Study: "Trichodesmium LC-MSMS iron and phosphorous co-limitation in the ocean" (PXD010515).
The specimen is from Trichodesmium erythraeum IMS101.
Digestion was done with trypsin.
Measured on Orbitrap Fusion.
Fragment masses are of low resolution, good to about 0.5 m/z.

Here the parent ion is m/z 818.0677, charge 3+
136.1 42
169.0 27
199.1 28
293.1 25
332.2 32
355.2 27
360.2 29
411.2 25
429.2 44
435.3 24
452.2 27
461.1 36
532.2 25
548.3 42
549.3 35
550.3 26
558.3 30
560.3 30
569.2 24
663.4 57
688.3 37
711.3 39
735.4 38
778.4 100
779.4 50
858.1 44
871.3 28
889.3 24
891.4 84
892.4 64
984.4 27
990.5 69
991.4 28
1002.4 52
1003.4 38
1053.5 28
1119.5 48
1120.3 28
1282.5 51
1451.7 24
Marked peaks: 778.4 [y6], 891.4 [y7], 990.5 [y8], 663.4 [y5], 1002.4 [b9], 1282.5 [y10], 779.4 [y6 M+1], 1119.5 [y9], 136.1 [Imm-Y], 548.3 [y4], 1003.4 [b9 M+1], 332.2 [y5++], 558.3 [b5], 560.3 [y9++], 991.4 [y8 M+1], 871.3 [b8-H2O], 984.4 [b9-H2O], 169.0 [b2-H2O], 889.3 [b8], 435.3 [y3]
Putative peptide: EGQKDEDSLPAYEVLDDILFR
Est. probability: 0.99
Formula: C108H166N26O39
Calculated monoisotopic mass: 2451.1805 Da
Species: Trichodesmium erythraeum
Measured neutral mass: 2451.181 Da
Residues the ladder does not order: E1-D5, E6-S8, P10-A11, L19-R21